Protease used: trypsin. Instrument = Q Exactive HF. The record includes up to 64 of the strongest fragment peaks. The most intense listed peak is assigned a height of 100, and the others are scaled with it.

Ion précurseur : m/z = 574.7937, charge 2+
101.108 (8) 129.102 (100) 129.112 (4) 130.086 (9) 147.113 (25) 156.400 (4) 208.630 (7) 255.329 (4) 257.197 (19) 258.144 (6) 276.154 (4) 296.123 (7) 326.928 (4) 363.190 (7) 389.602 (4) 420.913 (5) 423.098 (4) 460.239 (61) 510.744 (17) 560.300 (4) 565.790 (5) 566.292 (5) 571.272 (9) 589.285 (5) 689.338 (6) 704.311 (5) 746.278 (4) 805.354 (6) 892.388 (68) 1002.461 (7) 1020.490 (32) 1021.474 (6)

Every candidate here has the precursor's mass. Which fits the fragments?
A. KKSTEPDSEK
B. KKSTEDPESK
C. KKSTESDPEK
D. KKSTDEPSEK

D, i.e. KKSTDEPSEK. Matched b and y ions per candidate: 10 for A, 11 for B, 9 for C and 14 for D.

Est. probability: 0.99
Fragment annotation: 147.113 y1 | 276.154 y2 | 363.190 y3 | 460.239 y4 | 589.285 y5 | 704.311 y6 | 805.354 y7 | 892.388 y8 | 1020.490 y9 | 510.744 y9²⁺ | 257.197 b2 | 560.300 b5 | 689.338 b6 | 1002.461 b9 | 129.102 y1-H2O | 130.086 y1-NH3 | 258.144 y2-H2O | 571.272 y5-H2O | 101.108 a1 | 565.790 precursor-H2O²⁺ | 566.292 precursor-H2O²⁺ iso1